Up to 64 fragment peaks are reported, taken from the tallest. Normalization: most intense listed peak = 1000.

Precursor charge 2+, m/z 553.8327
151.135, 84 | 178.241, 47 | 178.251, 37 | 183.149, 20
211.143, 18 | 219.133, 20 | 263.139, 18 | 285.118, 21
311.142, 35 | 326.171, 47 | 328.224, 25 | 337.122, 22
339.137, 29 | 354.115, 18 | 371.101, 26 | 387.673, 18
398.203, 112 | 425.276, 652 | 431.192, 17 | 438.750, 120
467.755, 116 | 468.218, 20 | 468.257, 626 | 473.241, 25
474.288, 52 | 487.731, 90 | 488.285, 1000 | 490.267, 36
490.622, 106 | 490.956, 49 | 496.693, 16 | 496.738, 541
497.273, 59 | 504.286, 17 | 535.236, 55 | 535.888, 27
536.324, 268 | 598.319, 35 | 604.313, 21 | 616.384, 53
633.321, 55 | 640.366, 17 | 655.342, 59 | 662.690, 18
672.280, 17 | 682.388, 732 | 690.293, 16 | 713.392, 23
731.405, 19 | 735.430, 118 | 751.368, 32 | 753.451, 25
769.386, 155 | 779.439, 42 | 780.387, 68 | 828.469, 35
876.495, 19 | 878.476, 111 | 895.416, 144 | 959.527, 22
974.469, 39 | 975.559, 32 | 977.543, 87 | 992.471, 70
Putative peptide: VPRSLEPPVL [0.90]
PTMs: none | Theoretical neutral mass: 1105.6495 Da | Mass error: +1.2 ppm | Matched intensity: 44% | From protein: Lysine-specific demethylase 5A (KDM5A, P29375) | Taxon: Homo sapiens | Measured neutral mass: 1105.651 Da
Assignments:
- 328.224: y3
- 425.276: y4
- 438.750: b8++
- 488.285: b9++
- 536.324: b5-NH3
- 682.388: b6
- 779.439: b7
- 876.495: b8
- 975.559: b9

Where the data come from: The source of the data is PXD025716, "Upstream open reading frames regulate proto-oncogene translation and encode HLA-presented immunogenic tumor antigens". Species of origin: Homo sapiens. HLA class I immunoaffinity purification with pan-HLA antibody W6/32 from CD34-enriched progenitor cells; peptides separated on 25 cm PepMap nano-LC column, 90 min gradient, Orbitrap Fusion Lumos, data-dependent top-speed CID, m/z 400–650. Sample details: material: CD34-enriched hematopoietic progenitor cells from mobilized blood; clinical group: benign (no hematological malignancy); extract: HLA class I peptides (W6/32 immunoaffinity); method: nano-LC-MS/MS, Orbitrap Fusion Lumos, CID, positive. Digestion protocol: none (no protease). The technique used to fragment the peptides was CID.